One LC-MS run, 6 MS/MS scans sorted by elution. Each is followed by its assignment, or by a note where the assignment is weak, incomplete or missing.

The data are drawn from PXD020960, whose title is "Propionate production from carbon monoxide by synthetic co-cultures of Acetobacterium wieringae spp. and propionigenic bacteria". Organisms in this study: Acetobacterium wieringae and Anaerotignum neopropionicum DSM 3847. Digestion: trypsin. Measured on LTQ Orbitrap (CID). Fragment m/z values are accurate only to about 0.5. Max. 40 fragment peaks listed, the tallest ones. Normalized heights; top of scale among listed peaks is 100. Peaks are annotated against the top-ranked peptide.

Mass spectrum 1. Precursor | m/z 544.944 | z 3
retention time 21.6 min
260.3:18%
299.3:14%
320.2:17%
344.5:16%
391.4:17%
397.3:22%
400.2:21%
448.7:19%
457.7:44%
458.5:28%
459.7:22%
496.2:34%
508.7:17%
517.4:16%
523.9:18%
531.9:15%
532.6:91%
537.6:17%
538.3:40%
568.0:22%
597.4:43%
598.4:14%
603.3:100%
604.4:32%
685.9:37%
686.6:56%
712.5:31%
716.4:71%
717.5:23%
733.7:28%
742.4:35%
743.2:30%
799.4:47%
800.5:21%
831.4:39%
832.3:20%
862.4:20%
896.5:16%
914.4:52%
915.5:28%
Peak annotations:
260.3 → y2
299.3 → y5(2+)
320.2 → b2
391.4 → y7-18(2+)
397.3 → y3
400.2 → y7(2+) or b3-17
448.7 → y8-18(2+)
457.7 → y8(2+)
496.2 → y4
508.7 → b9-17(2+) or b9-18(2+)
517.4 → b9(2+)
568.0 → b10(2+)
597.4 → y5
598.4 → y5 M+1
603.3 → b5
604.4 → b5 M+1
685.9 → b12(2+)
712.5 → y6
716.4 → b6
717.5 → b6 M+1
742.4 → b13(2+)
799.4 → y7
800.5 → y7 M+1
831.4 → b7
832.3 → b7 M+1
896.5 → y8-18
914.4 → y8
915.5 → y8 M+1
Candidate peptides:
- RYPEGLDSDTVHIK with an M+3 precursor, probability 90%

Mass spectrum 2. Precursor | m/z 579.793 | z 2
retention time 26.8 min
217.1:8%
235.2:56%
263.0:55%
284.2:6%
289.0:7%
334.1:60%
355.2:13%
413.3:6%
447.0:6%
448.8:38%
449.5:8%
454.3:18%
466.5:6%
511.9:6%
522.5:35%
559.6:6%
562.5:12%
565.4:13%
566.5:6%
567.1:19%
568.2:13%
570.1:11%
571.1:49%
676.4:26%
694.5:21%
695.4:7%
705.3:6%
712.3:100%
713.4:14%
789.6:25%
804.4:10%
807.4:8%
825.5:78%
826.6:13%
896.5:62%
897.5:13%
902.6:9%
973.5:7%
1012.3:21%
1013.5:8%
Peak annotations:
235.2 → a2
263.0 → b2
284.2 → y2
334.1 → b3
355.2 → y3
413.3 → y7(2+)
448.8 → y8(2+)
454.3 → y4
522.5 → y9(2+)
571.1 → precursor-18(2+)
705.3 → b6
712.3 → y6
713.4 → y6 M+1
804.4 → b7
807.4 → y7-18
825.5 → y7
826.6 → y7 M+1
896.5 → y8
897.5 → y8 M+1
1012.3 → b9
1013.5 → b9 M+1
Candidate peptides:
- DFALEEVAHK, probability 99%

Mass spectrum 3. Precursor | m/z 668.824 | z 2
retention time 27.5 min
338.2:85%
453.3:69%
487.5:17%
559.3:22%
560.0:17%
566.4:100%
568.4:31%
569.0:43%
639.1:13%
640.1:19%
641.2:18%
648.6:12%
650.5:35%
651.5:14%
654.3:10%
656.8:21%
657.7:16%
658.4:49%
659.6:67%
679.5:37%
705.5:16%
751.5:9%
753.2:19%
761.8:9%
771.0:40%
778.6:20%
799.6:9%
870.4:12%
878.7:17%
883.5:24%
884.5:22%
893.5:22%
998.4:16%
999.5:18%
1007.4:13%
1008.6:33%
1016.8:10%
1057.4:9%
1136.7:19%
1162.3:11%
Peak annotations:
338.2 → y2
453.3 → y3
559.3 → b5
566.4 → y4
569.0 → y9(2+)
658.4 → b6
659.6 → precursor-18(2+)
679.5 → y5
778.6 → y6
893.5 → y7
999.5 → b9
1008.6 → y8
1136.7 → y9
Candidate peptides:
- AEQN[Deamidated]DVIIDYR, probability 80%
- AEQ[Deamidated]NDVIIDYR, probability 15%
The site of the modification is ambiguous.

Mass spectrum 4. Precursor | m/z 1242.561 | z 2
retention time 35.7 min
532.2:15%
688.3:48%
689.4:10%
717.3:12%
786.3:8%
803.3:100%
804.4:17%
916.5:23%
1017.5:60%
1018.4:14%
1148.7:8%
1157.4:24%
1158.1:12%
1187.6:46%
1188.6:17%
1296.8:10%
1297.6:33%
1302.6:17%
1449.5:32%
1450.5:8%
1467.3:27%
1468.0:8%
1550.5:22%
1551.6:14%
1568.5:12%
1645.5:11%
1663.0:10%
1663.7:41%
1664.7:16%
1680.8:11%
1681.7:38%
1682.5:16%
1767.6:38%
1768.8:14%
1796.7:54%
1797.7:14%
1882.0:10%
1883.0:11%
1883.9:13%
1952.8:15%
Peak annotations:
532.2 → y5
688.3 → y7
689.4 → y7 M+1
717.3 → b7
786.3 → y8-17
803.3 → y8
804.4 → y8 M+1
916.5 → y9
1017.5 → y10
1018.4 → y10 M+1
1157.4 → y22(2+)
1187.6 → y12
1188.6 → y12 M+1
1297.6 → b12
1302.6 → y13
1449.5 → y14 or b14-18
1550.5 → b15-18
1551.6 → b15-18 M+1
1568.5 → b15
1663.7 → b16-18
1664.7 → b16-18 M+1
1681.7 → b16
1682.5 → b16 M+1
1767.6 → y17
1768.8 → y17 M+1
1796.7 → b17
1797.7 → b17 M+1
1952.8 → b19
Candidate peptides:
- AVGC[Carbamidomethyl]DVDGC[Carbamidomethyl]TFDGLTIN[Deamidated]GVAAENK, probability 98%

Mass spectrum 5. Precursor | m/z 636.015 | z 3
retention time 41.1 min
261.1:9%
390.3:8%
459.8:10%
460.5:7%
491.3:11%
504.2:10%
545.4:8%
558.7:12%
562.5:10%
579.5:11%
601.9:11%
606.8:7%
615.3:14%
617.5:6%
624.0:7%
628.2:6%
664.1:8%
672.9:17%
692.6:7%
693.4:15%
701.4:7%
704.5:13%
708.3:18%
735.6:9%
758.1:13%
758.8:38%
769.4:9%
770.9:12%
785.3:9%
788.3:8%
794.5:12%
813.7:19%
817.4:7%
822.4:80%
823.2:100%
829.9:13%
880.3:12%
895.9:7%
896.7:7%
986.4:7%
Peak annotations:
390.3 → y4
491.3 → y5
562.5 → y6
601.9 → b10(2+)
664.1 → b12-18(2+)
672.9 → b12(2+)
701.4 → b6
704.5 → y8
708.3 → b13(2+)
758.8 → b14(2+)
794.5 → b15(2+)
817.4 → y9
829.9 → b16(2+) or y16-18(2+)
Candidate peptides:
- TQEQVDKIFLAAATAATK, probability 99%

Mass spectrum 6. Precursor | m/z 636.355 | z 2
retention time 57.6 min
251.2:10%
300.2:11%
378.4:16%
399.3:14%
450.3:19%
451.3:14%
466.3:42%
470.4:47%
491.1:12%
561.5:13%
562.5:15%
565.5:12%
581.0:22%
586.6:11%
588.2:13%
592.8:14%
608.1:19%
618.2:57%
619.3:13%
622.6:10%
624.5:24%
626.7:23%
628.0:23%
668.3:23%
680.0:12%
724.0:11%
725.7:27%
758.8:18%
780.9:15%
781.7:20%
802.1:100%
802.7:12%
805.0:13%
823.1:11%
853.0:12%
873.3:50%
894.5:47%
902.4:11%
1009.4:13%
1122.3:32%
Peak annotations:
300.2 → b3
378.4 → y3
399.3 → b4
470.4 → b5
491.1 → y4
668.3 → b7
802.1 → y7
873.3 → y8
894.5 → b9
1009.4 → b10
Candidate peptides:
- LADVAPTLLDLM, probability 90%